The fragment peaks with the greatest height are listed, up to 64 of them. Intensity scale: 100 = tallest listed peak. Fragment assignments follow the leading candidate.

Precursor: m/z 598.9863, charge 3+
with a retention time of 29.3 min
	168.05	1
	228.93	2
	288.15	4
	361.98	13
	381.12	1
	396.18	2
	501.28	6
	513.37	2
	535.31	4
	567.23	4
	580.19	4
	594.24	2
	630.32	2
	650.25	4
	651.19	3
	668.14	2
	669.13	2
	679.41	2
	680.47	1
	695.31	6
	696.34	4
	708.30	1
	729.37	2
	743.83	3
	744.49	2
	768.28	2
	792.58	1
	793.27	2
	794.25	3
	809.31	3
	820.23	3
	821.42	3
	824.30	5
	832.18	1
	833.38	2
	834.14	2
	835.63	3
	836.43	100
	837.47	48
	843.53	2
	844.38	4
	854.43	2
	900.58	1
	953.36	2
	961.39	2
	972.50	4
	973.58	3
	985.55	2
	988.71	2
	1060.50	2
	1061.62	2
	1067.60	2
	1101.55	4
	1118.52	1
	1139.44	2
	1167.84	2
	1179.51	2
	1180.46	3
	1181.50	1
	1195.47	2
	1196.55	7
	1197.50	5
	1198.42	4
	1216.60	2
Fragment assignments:
288.15,y2 +LR
361.98,y9+++
567.23,z5
695.31,z6 +Q
824.30,z7 +E
953.36,z8 +E
501.28,c4
630.32,c5 +E
972.50,c8 +VNE
1101.55,c9 +E
Leading candidate: RLLTEVNEEQASHLR - probable, 85%
Modifications: none
Chemical formula: C75H127N25O26
Theoretical neutral mass: 1793.9384 Da
Intensity explained: 16%
Species: Saccharomyces cerevisiae
Stretches of unproven order: R1-T4, A11-H13, L14-R15

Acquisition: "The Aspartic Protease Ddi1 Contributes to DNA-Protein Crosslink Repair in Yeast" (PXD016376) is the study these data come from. The analysed material came from Saccharomyces cerevisiae. Sample details: material: chromatin fraction. Proteins were subjected to digestion with trypsin. Mass spectrometer: Orbitrap Fusion. Fragmentation method: EThcD. Fragments were measured at unit resolution, so match them within 0.5 m/z.